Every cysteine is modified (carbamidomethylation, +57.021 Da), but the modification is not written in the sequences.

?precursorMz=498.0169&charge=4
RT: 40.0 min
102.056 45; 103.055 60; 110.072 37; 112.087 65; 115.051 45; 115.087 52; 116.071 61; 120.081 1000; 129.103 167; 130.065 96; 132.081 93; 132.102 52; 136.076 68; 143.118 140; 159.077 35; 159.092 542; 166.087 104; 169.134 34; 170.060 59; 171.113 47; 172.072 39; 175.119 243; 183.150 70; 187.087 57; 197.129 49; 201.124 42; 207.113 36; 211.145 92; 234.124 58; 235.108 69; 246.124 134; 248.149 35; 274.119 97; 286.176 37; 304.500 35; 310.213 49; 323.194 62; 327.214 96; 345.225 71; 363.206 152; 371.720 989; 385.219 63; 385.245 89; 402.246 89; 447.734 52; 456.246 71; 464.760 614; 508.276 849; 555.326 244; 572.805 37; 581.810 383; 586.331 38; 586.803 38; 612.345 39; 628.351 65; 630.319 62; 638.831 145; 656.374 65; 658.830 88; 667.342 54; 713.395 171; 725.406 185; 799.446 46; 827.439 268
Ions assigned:
y(1) 175.119
y(3) 345.225
y(4) 402.246
y(6)++ 323.194
y(7)++ 371.720
y(7)+++ 248.149
y(8)++ 464.760
y(9)++ 508.276
y(10)++ 581.810
y(11)++ 638.831
y(12)++ 667.342
b(2) 171.113
b(3) 327.214
b(5) 555.326
b(6) 656.374
b(7) 713.395
b(8) 827.439
y(4)-NH3 385.219
y(6)-NH3 628.351
y(7)-NH3 725.406
y(7)-NH3++ 363.206
y(8)-NH3++ 456.246
y(10)-H2O++ 572.805
y(11)-NH3++ 630.319
y(12)-NH3++ 658.830
a(2) 143.118
a(8) 799.446
int(TG) 159.077
int(GN) 172.072
int(FS-CO) 207.113
int(FS) 235.108
int(SW-CO) 246.124
int(SW) 274.119
R-NH3 immonium 112.087
F immonium 120.081
W immonium 159.092
Matches:
1. GLRLDTGNFSWPSRGVAR (near certain, 99%)
Error: +2.2 ppm
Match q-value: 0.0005
Observed mass: 1988.038 Da
Order not shown by the fragments: G1-L2, L4-D5, S13-R14, V16-A17

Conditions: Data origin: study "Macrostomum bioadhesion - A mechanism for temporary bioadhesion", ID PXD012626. Taxonomy: Macrostomum lignano. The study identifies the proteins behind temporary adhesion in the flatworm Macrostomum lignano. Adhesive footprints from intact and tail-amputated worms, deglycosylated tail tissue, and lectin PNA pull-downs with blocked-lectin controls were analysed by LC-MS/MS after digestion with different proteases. Recorded for this sample: strain: DV1; material: tail tissue; extract: deglycosylated. Digestion protease: Lys-N. Fragment spectra were generated by HCD and measured on Q Exactive.